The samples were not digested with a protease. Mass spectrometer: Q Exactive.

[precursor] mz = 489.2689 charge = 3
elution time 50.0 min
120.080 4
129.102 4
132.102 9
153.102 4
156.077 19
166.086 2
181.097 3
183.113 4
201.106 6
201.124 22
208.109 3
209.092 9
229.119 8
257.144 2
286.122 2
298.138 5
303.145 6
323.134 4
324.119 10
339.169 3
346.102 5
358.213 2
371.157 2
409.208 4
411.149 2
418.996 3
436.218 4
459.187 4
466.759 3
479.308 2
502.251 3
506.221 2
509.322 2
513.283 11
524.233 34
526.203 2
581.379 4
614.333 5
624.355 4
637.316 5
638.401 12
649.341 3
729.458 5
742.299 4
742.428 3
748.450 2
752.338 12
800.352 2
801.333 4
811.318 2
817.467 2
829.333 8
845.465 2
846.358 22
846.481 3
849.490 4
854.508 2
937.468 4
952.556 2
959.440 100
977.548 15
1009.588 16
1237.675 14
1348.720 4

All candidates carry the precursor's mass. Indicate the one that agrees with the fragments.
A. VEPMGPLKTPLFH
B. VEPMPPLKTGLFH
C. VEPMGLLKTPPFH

Answer: A, VEPMGPLKTPLFH. b and y ions that find a matching peak: 10 for A, 5 for B and 6 for C.

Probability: 99%
Explained peaks: 201.124 [a2], 156.077 [y1], 1009.588 [y9], 1237.675 [y11], 513.283 [y4], 229.119 [b2], 303.145 [y2], 614.333 [y5], 624.355 [internal-PMGPLK], 1348.720 [y12-H2O], 120.080 [imm. F], 742.428 [y6], 257.144 [y4²⁺], 286.122 [internal-PMG], 952.556 [y8], 358.213 [internal-PLF]